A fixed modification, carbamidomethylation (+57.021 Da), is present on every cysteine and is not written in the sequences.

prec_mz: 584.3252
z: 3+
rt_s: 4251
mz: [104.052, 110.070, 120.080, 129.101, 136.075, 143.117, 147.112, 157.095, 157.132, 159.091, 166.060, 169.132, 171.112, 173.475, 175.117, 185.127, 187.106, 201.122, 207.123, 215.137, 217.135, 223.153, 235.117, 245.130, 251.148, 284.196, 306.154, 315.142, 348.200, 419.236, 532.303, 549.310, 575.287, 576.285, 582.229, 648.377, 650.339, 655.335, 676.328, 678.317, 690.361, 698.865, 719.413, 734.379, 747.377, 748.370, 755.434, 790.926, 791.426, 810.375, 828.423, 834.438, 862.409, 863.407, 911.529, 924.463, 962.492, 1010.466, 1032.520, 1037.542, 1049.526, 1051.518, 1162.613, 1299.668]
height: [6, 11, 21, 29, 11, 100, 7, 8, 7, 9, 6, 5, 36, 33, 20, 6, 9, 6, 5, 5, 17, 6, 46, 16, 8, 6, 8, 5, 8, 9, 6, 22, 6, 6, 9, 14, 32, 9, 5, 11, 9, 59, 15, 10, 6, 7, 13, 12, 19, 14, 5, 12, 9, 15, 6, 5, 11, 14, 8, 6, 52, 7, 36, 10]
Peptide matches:
#1 AVIAPHLSQDAVNFLR, very high, 99%
PTMs: none
Molecular formula: C79H127N23O22
Monoisotopic mass: 1749.9526 Da
Precursor mass error: +0.7 ppm
Explained intensity: 65%
Bond coverage: 12 of 15
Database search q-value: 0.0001
Observed mass: 1749.954 Da
Annotated peaks:
  175.117 y1 +R
  549.310 y4 +NFL
  648.377 y5 +V
  719.413 y6 +A
  834.438 y7 +D
  962.492 y8 +Q
  1049.526 y9 +S
  1162.613 y10 +L
  1299.668 y11 +H
  650.339 y11^2
  698.865 y12^2 +P
  734.379 y13^2 +A
  790.926 y14^2 +I
  171.112 b2 +AV
  284.196 b3 +I
  143.117 a2
  157.132 IA-CO internal
  185.127 IA internal
  201.122 LS internal
  207.123 PH-CO internal
  223.153 HL-CO internal
  235.117 PH internal
  251.148 HL internal
  306.154 APH internal
  348.200 PHL internal
  419.236 IAPH internal
  678.317 PHLSQD internal
  110.070 H immonium
  120.080 F immonium
  791.426 y14^2 M+1

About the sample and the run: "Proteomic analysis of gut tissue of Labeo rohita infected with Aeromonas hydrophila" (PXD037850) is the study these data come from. The sample analysed here came from Labeo rohita. Sample details: material: intestine tissue; treatment: vehicle (PBS injection); time: 48 hours post infection. The proteins had been digested by trypsin. How were the spectra acquired? On Orbitrap Fusion, using HCD.